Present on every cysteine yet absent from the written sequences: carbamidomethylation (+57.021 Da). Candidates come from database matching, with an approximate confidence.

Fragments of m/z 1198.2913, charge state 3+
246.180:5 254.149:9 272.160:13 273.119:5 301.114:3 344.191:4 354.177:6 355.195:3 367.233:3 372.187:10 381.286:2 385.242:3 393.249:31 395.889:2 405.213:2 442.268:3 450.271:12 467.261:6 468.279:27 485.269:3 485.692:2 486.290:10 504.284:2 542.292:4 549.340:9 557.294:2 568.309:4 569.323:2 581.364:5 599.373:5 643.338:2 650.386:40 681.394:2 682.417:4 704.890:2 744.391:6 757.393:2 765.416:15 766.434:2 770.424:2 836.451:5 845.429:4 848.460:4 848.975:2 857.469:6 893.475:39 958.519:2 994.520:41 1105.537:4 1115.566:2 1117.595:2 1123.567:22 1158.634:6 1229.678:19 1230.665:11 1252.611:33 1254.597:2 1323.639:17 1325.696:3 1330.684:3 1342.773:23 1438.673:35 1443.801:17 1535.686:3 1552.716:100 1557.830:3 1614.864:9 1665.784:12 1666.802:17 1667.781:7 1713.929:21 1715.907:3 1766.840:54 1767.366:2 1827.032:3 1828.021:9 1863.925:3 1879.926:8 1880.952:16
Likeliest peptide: IGTITLTTKNDAITGGGVLTINDAEETGADTGVFVK
Posterior probability: 99%
Other candidates: nothing close
Modified residues: none
Explained intensity: 81%
Bonds covered: 26 of 35
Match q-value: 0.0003
Species: Nitrososphaera viennensis
Order taken from the database: I1-T3, T7-D11, G32-V33, V35-K36
Assigned peaks: y15 1552.716 | y17 1766.840 | y10 994.520 | y6 650.386 | y9 893.475 | y14 1438.673 | y12 1252.611 | y3 393.249 | b5-H2O 468.279 | b13 1342.773 | y11 1123.567 | b18 1713.929 | b12 1229.678 | y13 1323.639 | b14 1443.801 | y7 765.416 | b3 272.160 | y16 1665.784 | b5 486.290 | b17 1614.864 | b3-H2O 254.149 | y5 549.340 | y18 1879.926 | b18^2 857.469 | b11 1158.634 | y8 836.451 | int TGGG 273.119 | b6-H2O 581.364 | y2 246.180 | b6 599.373 | int TKN 344.191 | b18-H2O^2 848.460 | b7-H2O 682.417 | y11-H2O 1105.537 | int NDA 301.114 | b16 1557.830 | b4-H2O 367.233 | b19 1827.032 | y15-NH3 1535.686 | b4 385.242 | int LTIN 442.268 | b18-NH3^2 848.975 | b16-H2O^2 770.424 | int TGVF 405.213

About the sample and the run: Material from Nitrososphaera viennensis EN76 was analysed. The sample: strain: EN76; material: cells; treatment: copper limitation (TETA chelator); time: 13 days; extract: TRIzol protein extract. Proteins were digested with trypsin. The instrument used was Q Exactive Plus. Fragment peaks have been charge-reduced to 1+ wherever their charge could be determined.